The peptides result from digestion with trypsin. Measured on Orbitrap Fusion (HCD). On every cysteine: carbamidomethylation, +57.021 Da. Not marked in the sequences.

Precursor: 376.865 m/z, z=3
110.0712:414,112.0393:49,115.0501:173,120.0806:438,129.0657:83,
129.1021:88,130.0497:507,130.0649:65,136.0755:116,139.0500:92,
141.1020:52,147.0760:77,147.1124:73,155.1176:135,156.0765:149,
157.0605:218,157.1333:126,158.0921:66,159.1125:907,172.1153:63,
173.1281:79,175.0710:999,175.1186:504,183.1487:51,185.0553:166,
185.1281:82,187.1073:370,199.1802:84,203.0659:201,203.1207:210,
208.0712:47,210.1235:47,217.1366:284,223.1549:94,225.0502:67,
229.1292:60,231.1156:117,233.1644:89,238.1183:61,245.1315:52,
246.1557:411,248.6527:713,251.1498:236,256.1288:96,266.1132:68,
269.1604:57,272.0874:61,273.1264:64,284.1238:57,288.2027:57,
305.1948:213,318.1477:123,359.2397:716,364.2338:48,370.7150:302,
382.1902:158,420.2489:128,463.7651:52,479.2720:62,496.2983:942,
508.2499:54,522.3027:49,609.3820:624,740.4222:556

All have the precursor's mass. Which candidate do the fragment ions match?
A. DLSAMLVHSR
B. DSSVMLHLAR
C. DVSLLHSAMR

It is B, DSSVMLHLAR.

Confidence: confident
Explained peaks: {"175.0710": "a2+", "496.2983": "y4+", "159.1125": "int SV-CO", "359.2397": "y3+", "248.6527": "y4++", "609.3820": "y5+", "740.4222": "y6+", "175.1186": "y1+", "110.0712": "H immonium", "246.1557": "y2+", "187.1073": "int SV", "370.7150": "y6++", "217.1366": "int ML-CO", "251.1498": "int LH", "305.1948": "y5++", "203.1207": "int VM-CO", "203.0659": "b2+", "185.0553": "b2-H2O+", "382.1902": "int MLH", "420.2489": "y7++", "157.1333": "int LA-CO", "318.1477": "int SVM", "231.1156": "int VM", "223.1549": "int LH-CO", "185.1281": "int LA", "158.0921": "y1-NH3+", "479.2720": "y4-NH3+", "272.0874": "b3-H2O+", "229.1292": "y2-NH3+", "463.7651": "y8++", "245.1315": "int ML", "364.2338": "int LHL"}